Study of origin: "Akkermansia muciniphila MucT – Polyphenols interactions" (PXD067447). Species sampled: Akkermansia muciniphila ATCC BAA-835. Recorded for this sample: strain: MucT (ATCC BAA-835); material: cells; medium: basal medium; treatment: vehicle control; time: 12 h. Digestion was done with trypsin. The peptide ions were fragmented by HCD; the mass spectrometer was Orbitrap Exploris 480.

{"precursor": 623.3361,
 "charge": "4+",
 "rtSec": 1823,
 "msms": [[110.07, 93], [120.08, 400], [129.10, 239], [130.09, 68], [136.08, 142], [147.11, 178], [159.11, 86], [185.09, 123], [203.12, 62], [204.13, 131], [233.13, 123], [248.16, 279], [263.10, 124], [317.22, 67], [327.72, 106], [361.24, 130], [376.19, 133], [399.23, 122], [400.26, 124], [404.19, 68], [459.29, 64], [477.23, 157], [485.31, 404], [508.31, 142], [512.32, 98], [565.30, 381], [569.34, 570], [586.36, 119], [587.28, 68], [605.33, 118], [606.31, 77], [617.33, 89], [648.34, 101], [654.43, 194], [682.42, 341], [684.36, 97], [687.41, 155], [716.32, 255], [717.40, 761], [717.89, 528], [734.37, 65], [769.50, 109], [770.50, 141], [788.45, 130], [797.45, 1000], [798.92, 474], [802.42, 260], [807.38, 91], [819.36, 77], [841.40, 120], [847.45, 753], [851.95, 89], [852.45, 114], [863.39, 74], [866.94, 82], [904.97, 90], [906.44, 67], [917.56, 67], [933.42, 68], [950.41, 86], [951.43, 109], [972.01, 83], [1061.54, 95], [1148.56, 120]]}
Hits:
1) IRELGIDPYGARFDVTTTPAGLK | 90%
Elemental formula: C112H180N30O34 | Precursor mass error: -5.0 ppm | Backbone bonds with an ion: 12 of 22 | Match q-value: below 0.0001 | Protein match: Lysine--tRNA ligase (lysS, B2UQ97) | Taxon: Akkermansia muciniphila
Interpreted peaks:
120.08 F immonium
129.10 y(1)-18
130.09 y(1)-17
136.08 Y immonium
147.11 y(1)
159.11 y(3)^2
263.10 int(FD)
317.22 y(3)
485.31 y(5)
512.32 b(4)
565.30 y(16)^3
569.34 b(5)
654.43 a(6)
682.42 b(6)
687.41 y(7)
717.40 y(14)^2
788.45 y(8)
797.45 b(7)
798.92 y(15)^2
802.42 b(14)^2
847.45 y(16)^2
851.95 b(15)^2
852.45 b(15)^2 isotope
904.97 y(17)^2
Probable second peptide in the scan: RDDSLEFSFGAKLPVGK [z=3] - y(2) 204.13, y(4) 400.26, b(5) 587.28, b(6) 716.32, y(8) 769.50, b(7) 863.39